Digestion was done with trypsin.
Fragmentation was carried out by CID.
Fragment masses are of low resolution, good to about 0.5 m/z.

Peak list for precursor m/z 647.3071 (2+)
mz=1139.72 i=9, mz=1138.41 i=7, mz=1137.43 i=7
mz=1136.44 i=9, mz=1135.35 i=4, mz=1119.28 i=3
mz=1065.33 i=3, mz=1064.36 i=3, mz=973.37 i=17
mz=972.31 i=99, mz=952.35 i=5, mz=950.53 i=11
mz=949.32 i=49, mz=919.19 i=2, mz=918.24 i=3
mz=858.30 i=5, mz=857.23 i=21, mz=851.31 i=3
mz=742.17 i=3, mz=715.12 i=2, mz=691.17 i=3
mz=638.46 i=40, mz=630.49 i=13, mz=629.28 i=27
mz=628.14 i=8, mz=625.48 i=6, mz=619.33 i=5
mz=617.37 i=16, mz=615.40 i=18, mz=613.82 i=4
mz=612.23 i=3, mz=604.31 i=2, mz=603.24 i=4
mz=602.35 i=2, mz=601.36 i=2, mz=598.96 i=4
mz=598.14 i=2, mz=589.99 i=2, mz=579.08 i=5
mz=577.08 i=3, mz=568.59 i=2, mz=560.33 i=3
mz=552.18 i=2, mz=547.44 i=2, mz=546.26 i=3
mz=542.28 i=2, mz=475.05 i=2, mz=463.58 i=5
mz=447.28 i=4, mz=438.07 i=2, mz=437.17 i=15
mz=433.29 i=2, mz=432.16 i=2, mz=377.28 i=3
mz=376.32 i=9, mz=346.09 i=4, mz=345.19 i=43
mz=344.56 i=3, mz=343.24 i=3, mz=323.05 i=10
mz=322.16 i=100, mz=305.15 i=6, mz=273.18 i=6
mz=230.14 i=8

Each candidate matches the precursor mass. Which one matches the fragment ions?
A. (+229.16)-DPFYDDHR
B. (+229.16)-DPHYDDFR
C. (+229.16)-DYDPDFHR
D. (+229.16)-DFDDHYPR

The peptide is (+229.16)-DPHYDDFR (B).

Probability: 98%
Assignments: y2 at 322.16, b6 at 972.31, y7 at 949.32, b1 at 345.19, precursor-18^2 at 638.46, b5 at 857.23, b6 M+1 at 973.37, y3 at 437.17, y2-17 at 305.15, b5 M+1 at 858.30, y4 at 552.18, y3 M+1 at 438.07